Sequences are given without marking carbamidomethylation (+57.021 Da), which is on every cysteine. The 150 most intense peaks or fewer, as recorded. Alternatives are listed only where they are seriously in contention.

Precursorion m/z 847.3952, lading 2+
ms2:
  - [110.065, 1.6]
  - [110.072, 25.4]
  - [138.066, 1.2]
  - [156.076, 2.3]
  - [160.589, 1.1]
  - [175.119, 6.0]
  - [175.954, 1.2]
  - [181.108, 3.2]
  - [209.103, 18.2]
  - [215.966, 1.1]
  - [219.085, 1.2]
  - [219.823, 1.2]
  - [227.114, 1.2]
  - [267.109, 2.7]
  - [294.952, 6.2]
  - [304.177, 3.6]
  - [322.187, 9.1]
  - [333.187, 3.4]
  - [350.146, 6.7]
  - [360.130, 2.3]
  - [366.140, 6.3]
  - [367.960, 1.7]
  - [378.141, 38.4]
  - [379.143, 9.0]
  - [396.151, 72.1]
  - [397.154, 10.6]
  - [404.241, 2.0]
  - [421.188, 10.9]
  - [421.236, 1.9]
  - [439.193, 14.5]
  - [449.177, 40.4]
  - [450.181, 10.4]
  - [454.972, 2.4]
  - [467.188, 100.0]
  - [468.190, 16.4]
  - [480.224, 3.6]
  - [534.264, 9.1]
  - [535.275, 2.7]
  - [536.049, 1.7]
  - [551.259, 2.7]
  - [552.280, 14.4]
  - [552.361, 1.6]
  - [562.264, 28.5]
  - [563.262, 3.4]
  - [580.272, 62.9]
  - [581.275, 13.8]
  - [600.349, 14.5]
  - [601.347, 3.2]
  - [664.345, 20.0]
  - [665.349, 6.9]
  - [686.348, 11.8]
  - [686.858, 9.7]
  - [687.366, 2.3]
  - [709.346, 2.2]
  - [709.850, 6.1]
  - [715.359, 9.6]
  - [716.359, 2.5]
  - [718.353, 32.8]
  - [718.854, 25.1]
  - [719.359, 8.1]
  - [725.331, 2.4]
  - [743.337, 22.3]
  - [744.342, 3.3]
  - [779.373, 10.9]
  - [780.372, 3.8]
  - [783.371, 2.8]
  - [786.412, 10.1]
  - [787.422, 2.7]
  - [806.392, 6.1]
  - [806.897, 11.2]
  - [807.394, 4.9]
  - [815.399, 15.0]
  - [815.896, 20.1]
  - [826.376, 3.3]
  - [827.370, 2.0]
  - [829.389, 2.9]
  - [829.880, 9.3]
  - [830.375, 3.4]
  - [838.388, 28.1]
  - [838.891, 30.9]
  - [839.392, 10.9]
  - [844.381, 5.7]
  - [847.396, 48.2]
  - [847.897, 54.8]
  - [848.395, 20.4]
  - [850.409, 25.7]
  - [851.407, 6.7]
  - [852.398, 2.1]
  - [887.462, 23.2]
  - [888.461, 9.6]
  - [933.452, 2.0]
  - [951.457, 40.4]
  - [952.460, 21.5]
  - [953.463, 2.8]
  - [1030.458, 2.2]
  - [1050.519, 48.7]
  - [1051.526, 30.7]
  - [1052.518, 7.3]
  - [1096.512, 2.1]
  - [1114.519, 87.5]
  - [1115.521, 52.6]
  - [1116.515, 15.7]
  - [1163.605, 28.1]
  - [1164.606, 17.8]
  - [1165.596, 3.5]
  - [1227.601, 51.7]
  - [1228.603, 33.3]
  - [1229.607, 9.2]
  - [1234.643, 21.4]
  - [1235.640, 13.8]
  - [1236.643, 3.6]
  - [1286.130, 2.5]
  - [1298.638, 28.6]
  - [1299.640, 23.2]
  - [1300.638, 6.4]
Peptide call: EEHAIYTADLAM[+15.9949]GTR [firm]
Monoisotopic mass: 1692.7777 Da | Share of listed intensity explained: 89% | Taxon: Homo sapiens | Measured neutral mass: 1692.776 Da | Residues the ladder does not order: G13-T14
Labelled peaks:
175.119 → y1+
333.187 → y3+
480.224 → y4+
551.259 → y5+
664.345 → y6+
779.373 → y7+
850.409 → y8+
951.457 → y9+
1114.519 → y10+
1227.601 → y11+
1298.638 → y12+
718.353 → y13++
396.151 → b3+
467.188 → b4+
580.272 → b5+
743.337 → b6+
844.381 → b7+
600.349 → y6-CH4SO+
786.412 → y8-CH4SO+
887.462 → y9-CH4SO+
933.452 → y9-H2O+
1050.519 → y10-CH4SO+
1096.512 → y10-H2O+
1163.605 → y11-CH4SO+
1234.643 → y12-CH4SO+
709.346 → y13-H2O++
378.141 → b3-H2O+
449.177 → b4-H2O+
562.264 → b5-H2O+
725.331 → b6-H2O+
826.376 → b7-H2O+
439.193 → a4+
552.280 → a5+
815.399 → p-CH4SO++
838.388 → p-H2O++
847.396 → p++
181.108 → HA-CO internal
209.103 → HA internal
267.109 → EH internal
322.187 → HAI internal
110.072 → imm H
379.143 → b3-H2O+ isotope
397.154 → b3+ isotope
450.181 → b4-H2O+ isotope
468.190 → b4+ isotope
563.262 → b5-H2O+ isotope
581.275 → b5+ isotope
601.347 → y6-CH4SO+ isotope
665.349 → y6+ isotope
718.854 → y13++ isotope
719.359 → y13++ 2nd isotope
744.342 → b6+ isotope
780.372 → y7+ isotope
787.422 → y8-CH4SO+ isotope
815.896 → p-CH4SO++ isotope
838.891 → p-H2O++ isotope
839.392 → p-H2O++ 2nd isotope
847.897 → p++ isotope
848.395 → p++ 2nd isotope
851.407 → y8+ isotope
888.461 → y9-CH4SO+ isotope
952.460 → y9+ isotope
953.463 → y9+ 2nd isotope
1051.526 → y10-CH4SO+ isotope
1115.521 → y10+ isotope
1164.606 → y11-CH4SO+ isotope
1228.603 → y11+ isotope
1229.607 → y11+ 2nd isotope
1235.640 → y12-CH4SO+ isotope
1236.643 → y12-CH4SO+ 2nd isotope
1299.640 → y12+ isotope
1300.638 → y12+ 2nd isotope

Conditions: Origin (species): Homo sapiens. The digesting enzyme was trypsin. Precursors were fragmented using HCD.